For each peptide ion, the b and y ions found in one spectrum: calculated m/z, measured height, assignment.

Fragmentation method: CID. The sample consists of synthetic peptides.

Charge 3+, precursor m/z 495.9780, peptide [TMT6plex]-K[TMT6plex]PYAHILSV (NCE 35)
(205.12 97) (y2)
(294.22 32) (b1 2+)
(318.20 43) (y3)
(424.28 11) (b3 2+)
(431.29 11) (y4)
(459.79 86) (b4 2+)
(528.32 999) (b5 2+)
(584.87 580) (b6 2+)
(641.41 623) (b7 2+)
(684.48 32) (b2)
(899.50 11) (y8)

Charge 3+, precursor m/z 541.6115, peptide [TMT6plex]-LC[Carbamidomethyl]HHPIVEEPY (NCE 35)
(279.13 210) (y2)
(494.27 20) (b6 2+)
(608.33 90) (b8 2+)
(672.85 999) (b9 2+)
(721.38 40) (b10 2+)
(777.40 10) (b4)

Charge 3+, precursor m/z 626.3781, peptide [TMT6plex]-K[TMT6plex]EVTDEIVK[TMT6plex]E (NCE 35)
(294.22 20) (b1 2+)
(359.24 200) (y4 2+)
(408.27 90) (b3 2+)
(423.76 10) (y5 2+)
(458.80 80) (b4 2+)
(505.32 170) (y2)
(516.31 999) (b5 2+)
(531.80 20) (y7 2+)
(580.83 370) (b6 2+)
(581.33 220) (y8 2+)
(587.43 50) (b1)
(604.39 549) (y3)
(637.37 250) (b7 2+)
(686.91 200) (b8 2+)
(716.47 10) (b2)
(717.47 100) (y4)
(815.54 30) (b3)
(846.51 280) (y5)
(961.54 40) (y6)
(1031.61 30) (b5)
(1062.59 80) (y7)
(1160.66 20) (b6)
(1161.66 30) (y8)
(1273.74 20) (b7)
(1372.81 20) (b8)

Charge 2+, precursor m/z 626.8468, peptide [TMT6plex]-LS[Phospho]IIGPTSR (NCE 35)
(230.63 150) (y4 2+)
(262.15 50) (y2)
(315.68 110) (y6 2+)
(343.25 320) (b1)
(460.25 330) (y4)
(510.25 230) (b2)
(517.27 999) (y5)
(630.36 40) (y6)
(736.42 769) (b4)
(743.44 889) (y7)
(793.44 200) (b5)
(910.44 90) (y8)

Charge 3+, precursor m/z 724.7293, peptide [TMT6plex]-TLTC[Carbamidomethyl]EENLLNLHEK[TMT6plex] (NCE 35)
(321.69 250) (y3 2+)
(376.28 500) (y1)
(435.26 125) (y5 2+)
(505.32 749) (y2)
(545.35 125) (b3)
(605.36 125) (y8 2+)
(642.38 999) (y3)
(705.38 250) (b4)
(755.46 250) (y4)
(834.42 500) (b5)
(869.50 500) (y5)
(898.96 375) (b13 2+)
(963.47 250) (b6)
(982.59 125) (y6)
(1077.51 375) (b7)
(1190.59 250) (b8)

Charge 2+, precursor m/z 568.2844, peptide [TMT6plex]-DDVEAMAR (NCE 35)
(175.12 150) (y1)
(246.16 30) (y2)
(345.20 260) (b1)
(377.20 50) (y3)
(448.23 859) (y4)
(460.22 999) (b2)
(577.28 60) (y5)
(676.34 869) (y6)
(688.34 839) (b4)
(759.37 609) (b5)
(791.37 300) (y7)
(890.41 400) (b6)
(961.45 310) (b7)

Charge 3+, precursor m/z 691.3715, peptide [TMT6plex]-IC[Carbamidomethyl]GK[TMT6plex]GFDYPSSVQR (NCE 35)
(343.25 20) (b1)
(459.29 20) (b4 2+)
(487.80 20) (b5 2+)
(503.28 10) (b2)
(561.33 40) (b6 2+)
(576.31 10) (y5)
(618.84 999) (b7 2+)
(673.36 60) (y6)
(700.38 70) (b8 2+)
(785.41 20) (y12 2+)
(792.42 30) (b10 2+)
(835.93 20) (b11 2+)
(836.43 380) (y7)
(865.43 110) (y13 2+)
(885.47 20) (b12 2+)
(949.50 60) (b13 2+)
(951.45 30) (y8)

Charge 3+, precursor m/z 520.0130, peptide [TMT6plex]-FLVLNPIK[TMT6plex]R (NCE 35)
(175.12 121) (y1)
(371.76 257) (y4 2+)
(377.24 136) (b1)
(428.78 61) (y5 2+)
(485.32 106) (y6 2+)
(490.32 197) (b2)
(532.38 30) (y2)
(534.86 61) (y7 2+)
(589.39 469) (b3)
(591.40 394) (y8 2+)
(692.46 424) (b8 2+)
(702.48 999) (b4)
(742.51 106) (y4)
(816.52 288) (b5)
(856.56 61) (y5)
(969.64 30) (y6)
(1026.65 30) (b7)
(1068.71 15) (y7)

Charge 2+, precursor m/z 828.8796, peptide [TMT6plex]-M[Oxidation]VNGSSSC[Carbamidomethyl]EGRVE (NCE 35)
(247.13 30) (y2)
(375.17 30) (y6 2+)
(377.21 160) (b1)
(403.23 20) (y3)
(460.25 529) (y4)
(462.20 20) (y8 2+)
(476.27 110) (b2)
(505.71 10) (y9 2+)
(589.29 90) (y5)
(590.32 140) (b3)
(591.25 80) (y11 2+)
(640.78 20) (y12 2+)
(647.34 120) (b4)
(705.82 719) (b11 2+)
(734.37 170) (b5)
(749.32 130) (y6)
(755.35 999) (b12 2+)
(821.40 110) (b6)
(836.36 80) (y7)
(908.43 80) (b7)
(923.39 130) (y8)
(1010.42 70) (y9)
(1067.44 230) (y10)
(1068.47 140) (b8)
(1181.49 380) (y11)
(1197.51 430) (b9)
(1254.53 20) (b10)
(1280.55 440) (y12)